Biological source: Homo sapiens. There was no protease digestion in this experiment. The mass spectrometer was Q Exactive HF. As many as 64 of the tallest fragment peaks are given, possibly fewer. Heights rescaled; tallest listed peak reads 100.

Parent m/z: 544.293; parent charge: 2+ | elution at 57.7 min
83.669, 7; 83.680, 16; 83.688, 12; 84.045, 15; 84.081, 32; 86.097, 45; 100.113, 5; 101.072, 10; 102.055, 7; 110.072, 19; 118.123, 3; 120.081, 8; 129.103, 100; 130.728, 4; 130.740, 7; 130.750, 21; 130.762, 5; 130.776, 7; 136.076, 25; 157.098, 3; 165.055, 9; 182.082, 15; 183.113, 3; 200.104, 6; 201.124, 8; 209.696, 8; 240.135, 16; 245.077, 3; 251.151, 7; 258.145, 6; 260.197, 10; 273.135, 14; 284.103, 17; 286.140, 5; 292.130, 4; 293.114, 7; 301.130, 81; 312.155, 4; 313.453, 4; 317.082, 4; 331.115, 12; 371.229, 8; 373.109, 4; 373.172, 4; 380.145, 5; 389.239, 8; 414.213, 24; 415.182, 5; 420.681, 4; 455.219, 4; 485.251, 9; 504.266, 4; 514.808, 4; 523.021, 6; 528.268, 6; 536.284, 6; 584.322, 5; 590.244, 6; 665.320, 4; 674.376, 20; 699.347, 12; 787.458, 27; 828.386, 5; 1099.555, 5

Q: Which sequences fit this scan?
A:
1) YHIAVDEKL | confident, 99%

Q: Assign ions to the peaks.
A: 84.045 [imm(E-H2O)], 84.081 [imm(K-NH3)], 86.097 [imm(L/I)], 102.055 [imm(E)], 110.072 [imm(H)], 136.076 [imm(Y)], 240.135 [internal-EK-H2O], 245.077 [internal-DE], 251.151 [internal-HI], 258.145 [internal-EK], 260.197 [y2], 273.135 [a2], 286.140 [internal-AVD], 301.130 [b2], 371.229 [y3-H2O], 373.172 [internal-DEK], 389.239 [y3], 414.213 [b3], 415.182 [internal-AVDE], 485.251 [b4], 504.266 [y4], 584.322 [b5], 674.376 [y6], 699.347 [b6], 787.458 [y7], 828.386 [b7]

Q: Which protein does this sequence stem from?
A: WD repeat-containing protein 81 (WDR81, Q562E7), residues 287 to 295.

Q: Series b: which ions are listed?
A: b2, b3, b4, b5, b6 and b7.

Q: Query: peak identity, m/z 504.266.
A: The ion y4 accounts for m/z 504.266: the last 4 residues (DEKL), charge 1+.

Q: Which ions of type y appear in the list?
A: y2, y3, y4, y6 and y7.